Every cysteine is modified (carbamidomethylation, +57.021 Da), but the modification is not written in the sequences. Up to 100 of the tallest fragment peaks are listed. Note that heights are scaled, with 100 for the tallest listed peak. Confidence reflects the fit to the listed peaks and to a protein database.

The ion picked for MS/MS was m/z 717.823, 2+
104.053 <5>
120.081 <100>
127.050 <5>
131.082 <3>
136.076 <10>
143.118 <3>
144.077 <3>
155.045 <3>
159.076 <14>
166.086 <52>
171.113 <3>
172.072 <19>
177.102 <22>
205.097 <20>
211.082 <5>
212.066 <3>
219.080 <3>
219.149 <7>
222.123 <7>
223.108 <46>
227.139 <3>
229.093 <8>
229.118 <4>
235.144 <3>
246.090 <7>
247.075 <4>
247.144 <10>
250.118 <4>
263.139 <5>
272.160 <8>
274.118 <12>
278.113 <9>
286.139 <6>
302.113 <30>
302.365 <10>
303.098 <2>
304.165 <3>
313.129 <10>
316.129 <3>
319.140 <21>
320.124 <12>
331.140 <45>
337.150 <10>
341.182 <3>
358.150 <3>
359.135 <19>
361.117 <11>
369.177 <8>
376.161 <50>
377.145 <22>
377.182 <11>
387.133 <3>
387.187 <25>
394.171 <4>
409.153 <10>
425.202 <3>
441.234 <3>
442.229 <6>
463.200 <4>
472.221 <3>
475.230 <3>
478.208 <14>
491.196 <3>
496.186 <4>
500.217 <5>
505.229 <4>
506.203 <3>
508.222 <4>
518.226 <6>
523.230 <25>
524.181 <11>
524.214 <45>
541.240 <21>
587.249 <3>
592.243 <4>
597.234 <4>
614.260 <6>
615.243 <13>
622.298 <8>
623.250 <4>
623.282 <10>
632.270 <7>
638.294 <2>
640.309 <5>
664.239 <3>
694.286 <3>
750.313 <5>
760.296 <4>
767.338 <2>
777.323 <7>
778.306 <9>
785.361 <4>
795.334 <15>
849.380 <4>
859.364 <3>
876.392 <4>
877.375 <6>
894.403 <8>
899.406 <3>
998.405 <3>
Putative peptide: TGLDMNYVFGNGF
Chance of being right: 0.99
Backbone bonds with an ion: 11 of 12
Precursor neutral mass: 1433.631 Da
Order taken from the database: T1-G2
Fragment matches: 120.08 = immonium F | 166.09 = y(1) | 376.16 = y(4)-H2O | 223.11 = y(2) | 524.21 = y(5)-NH3 | 387.19 = b(4) | 377.15 = y(4)-NH3 | 541.24 = y(5) | 319.14 = y(3)-H2O | 205.10 = y(2)-H2O | 172.07 = internal-GN | 795.33 = b(7) | 159.08 = b(2) | 615.24 = b(6)-NH3 | 320.12 = y(3)-NH3 | 361.12 = internal-DMN | 524.18 = internal-DMNY | 377.18 = internal-NYV | 409.15 = internal-MNY | 247.14 = internal-VF | 623.28 = y(6)-NH3 | 136.08 = immonium Y | 337.15 = y(3) | 278.11 = internal-NY | 778.31 = b(7)-NH3 | 272.16 = b(3) | 369.18 = b(4)-H2O | 229.09 = internal-GNG | 894.40 = b(8) | 219.15 = internal-VF-CO | 246.09 = internal-MN | 777.32 = b(7)-H2O | 632.27 = b(6) | 286.14 = internal-GLD | 518.23 = b(5) | 877.38 = b(8)-NH3 | 614.26 = b(6)-H2O | 263.14 = internal-YV | 500.22 = b(5)-H2O | 640.31 = y(6) | 104.05 = immonium M | 247.08 = internal-DM | 229.12 = internal-LD | 250.12 = internal-NY-CO | 394.17 = y(4) | 508.22 = internal-MNYV | 876.39 = b(8)-H2O | 235.14 = internal-YV-CO | 131.08 = a(2) | 219.08 = internal-DM-CO | 143.12 = internal-GL-CO | 144.08 = internal-GN-CO | 171.11 = internal-GL | 304.17 = internal-VFG | 767.34 = a(7)

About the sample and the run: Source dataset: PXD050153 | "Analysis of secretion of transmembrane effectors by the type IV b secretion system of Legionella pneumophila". The biological source of the sample is Legionella pneumophila. Enzyme used for proteolysis: trypsin. Acquisition details: instrument Q Exactive, fragmentation HCD.